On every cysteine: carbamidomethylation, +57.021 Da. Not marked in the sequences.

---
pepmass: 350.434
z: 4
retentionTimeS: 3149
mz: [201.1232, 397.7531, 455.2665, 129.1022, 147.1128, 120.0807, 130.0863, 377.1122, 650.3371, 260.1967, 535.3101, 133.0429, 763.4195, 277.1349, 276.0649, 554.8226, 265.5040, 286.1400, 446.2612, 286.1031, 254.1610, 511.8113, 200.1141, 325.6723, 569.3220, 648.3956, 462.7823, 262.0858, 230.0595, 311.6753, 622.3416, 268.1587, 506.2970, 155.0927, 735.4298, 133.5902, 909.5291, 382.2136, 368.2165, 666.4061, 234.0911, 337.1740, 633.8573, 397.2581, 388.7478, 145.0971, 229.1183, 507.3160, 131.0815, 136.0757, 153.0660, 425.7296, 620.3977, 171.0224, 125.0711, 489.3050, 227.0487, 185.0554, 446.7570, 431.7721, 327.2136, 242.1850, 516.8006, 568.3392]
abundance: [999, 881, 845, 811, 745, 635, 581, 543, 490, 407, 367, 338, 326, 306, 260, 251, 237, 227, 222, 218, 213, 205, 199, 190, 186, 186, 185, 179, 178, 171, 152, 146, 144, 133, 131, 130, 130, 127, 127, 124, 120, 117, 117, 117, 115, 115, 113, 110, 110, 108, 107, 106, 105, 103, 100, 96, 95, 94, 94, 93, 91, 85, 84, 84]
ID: TCDLDGLRAHLK
Match confidence: confident
Close rivals: nothing close
Calculated mass: 1397.7085 Da
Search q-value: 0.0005
Protein's organism: Trichoplusia ni
Fragment assignments:
y7++: 397.7531
y8++: 455.2665
y1-H2O: 129.1022
y1: 147.1128
y1-NH3: 130.0863
b3: 377.1122
y2: 260.1967
C(cam) immonium: 133.0429
y7+++: 265.5040
int LDG: 286.1400
y8-H2O++: 446.2612
y9++: 511.8113
y10++: 569.3220
b2: 262.0858
y8: 909.5291
a2: 234.0911
y3: 397.2581
y8-NH3++: 446.7570
int GLR: 327.2136
y2-H2O: 242.1850

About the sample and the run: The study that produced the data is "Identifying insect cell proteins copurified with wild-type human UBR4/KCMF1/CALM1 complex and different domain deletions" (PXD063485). Sample from Trichoplusia ni. Conditions of this sample: strain: High Five cells; material: purified recombinant human UBR4/KCMF1/CALM1 complex with copurified insect proteins; extract: HisTrap affinity and size-exclusion purification. Digestion: trypsin. Spectra were recorded on Orbitrap Exploris 480 using HCD fragmentation.